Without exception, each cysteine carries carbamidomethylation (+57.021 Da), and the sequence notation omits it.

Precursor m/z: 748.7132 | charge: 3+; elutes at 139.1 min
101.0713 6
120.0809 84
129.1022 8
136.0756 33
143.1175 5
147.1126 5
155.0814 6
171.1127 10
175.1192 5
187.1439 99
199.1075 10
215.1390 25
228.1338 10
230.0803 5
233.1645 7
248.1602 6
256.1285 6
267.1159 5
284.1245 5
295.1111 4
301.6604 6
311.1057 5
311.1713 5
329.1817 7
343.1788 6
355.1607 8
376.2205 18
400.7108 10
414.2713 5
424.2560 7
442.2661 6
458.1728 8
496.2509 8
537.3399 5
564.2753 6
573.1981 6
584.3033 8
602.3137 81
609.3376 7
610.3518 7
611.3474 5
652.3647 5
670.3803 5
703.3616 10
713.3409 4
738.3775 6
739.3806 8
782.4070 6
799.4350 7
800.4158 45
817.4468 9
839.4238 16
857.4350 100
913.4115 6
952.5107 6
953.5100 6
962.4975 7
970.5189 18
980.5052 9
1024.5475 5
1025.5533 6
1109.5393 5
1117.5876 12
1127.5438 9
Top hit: TIGGILDFYM[Oxidation]FLGPTPEGATK
Chance of being right: 99%
Lower-ranked matches: none
Modifications: oxidation on M10
Chemical formula: C104H158N22O31S
Intensity explained: 90%
Bonds covered: 15 of 20
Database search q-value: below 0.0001
Protein: Sucrase-isomaltase, intestinal (Sis, F8VQM5)
Explained peaks:
101.0713 6 ?
120.0809 84 Imm-F
129.1022 8 y1-H2O
136.0756 33 Imm-Y
143.1175 5 IG-CO internal
147.1126 5 y1
155.0814 6 GP internal
171.1127 10 IG internal
175.1192 5 ?
187.1439 99 a2
199.1075 10 PT internal
215.1390 25 b2
228.1338 10 IGG internal
230.0803 5 ?
233.1645 7 ?
248.1602 6 y2
256.1285 6 GPT internal
267.1159 5 M[Oxidation]F-CO internal
284.1245 5 PEG internal
295.1111 4 M[Oxidation]F internal
301.6604 6 y6++
311.1057 5 YM[Oxidation] internal
311.1713 5 b4-H2O
329.1817 7 b4
343.1788 6 y7-H2O++
355.1607 8 PEGA internal
376.2205 18 y4
400.7108 10 y8++
414.2713 5 a5
424.2560 7 b5-H2O
442.2661 6 b5
458.1728 8 FYM[Oxidation] internal
496.2509 8 ?
537.3399 5 b6-H2O
564.2753 6 ?
573.1981 6 DFYM[Oxidation] internal
584.3033 8 y6-H2O
602.3137 81 y6
609.3376 7 ?
610.3518 7 ?
611.3474 5 ?
652.3647 5 b7-H2O
670.3803 5 b7
703.3616 10 y7
713.3409 4 ?
738.3775 6 ?
739.3806 8 ?
782.4070 6 y8-H2O
799.4350 7 b8-H2O
800.4158 45 y8
817.4468 9 b8
839.4238 16 y9-H2O
857.4350 100 y9
913.4115 6 ?
952.5107 6 y10-H2O
953.5100 6 y10-H2O M+1
962.4975 7 b9-H2O
970.5189 18 y10
980.5052 9 b9
1024.5475 5 ?
1025.5533 6 ?
1109.5393 5 b10-H2O
1117.5876 12 y11
1127.5438 9 b10

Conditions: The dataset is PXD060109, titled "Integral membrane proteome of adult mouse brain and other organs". Source organism: Mus musculus. Protease used: trypsin.